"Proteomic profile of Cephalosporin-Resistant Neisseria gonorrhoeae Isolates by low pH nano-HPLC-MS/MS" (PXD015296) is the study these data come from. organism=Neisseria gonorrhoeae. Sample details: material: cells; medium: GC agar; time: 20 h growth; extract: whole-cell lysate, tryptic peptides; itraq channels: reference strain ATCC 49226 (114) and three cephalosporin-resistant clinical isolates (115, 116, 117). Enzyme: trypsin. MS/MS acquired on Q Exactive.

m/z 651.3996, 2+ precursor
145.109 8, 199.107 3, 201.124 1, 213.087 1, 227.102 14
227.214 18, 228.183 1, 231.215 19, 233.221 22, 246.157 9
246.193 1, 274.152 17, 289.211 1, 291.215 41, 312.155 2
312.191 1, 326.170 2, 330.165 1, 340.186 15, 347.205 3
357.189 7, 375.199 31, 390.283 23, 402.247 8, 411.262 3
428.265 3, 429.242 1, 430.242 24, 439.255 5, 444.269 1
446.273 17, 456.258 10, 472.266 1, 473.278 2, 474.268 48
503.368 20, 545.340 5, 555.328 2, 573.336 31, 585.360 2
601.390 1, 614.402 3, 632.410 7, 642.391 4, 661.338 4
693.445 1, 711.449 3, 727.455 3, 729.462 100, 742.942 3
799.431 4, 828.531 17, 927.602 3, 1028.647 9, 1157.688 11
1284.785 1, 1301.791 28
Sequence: (itraq4)-ETVVPELVK(itraq4) [0.99]
Modified residues: an iTRAQ 4-plex tag on the N-terminus and an iTRAQ 4-plex tag on K9; Monoisotopic mass: 1300.7846 Da; Precursor mass error: +0.0 ppm; Explained intensity: 78%; Backbone bonds with an ion: 8 of 8; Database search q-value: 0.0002; Source protein: Large ribosomal subunit protein uL5 (rplE, Q5F5T9); Location: 10-18; Observed mass: 1300.785 Da; Order not fixed by the main ion series: none
Labelled peaks:
m/z 729.462: y5
m/z 474.268: b3
m/z 291.215: y1
m/z 375.199: b2
m/z 573.336: b4
m/z 1301.791: prec
m/z 390.283: y2
m/z 503.368: y3
m/z 828.531: y6
m/z 446.273: a3
m/z 274.152: b1
m/z 340.186: int. PEL
m/z 227.102: int. PE
m/z 456.258: b3-H2O
m/z 246.157: a1
m/z 1028.647: y8
m/z 145.109: whole tag
m/z 632.410: y4
m/z 357.189: b2-H2O
m/z 545.340: a4
m/z 439.255: int. VPEL
m/z 642.391: prec-H2O^2
m/z 799.431: b6
m/z 347.205: a2
m/z 199.107: int. PE-CO
m/z 927.602: y7
m/z 614.402: y4-H2O
m/z 711.449: y5-H2O
m/z 555.328: b4-H2O
m/z 326.170: int. VPE
m/z 201.124: int. TV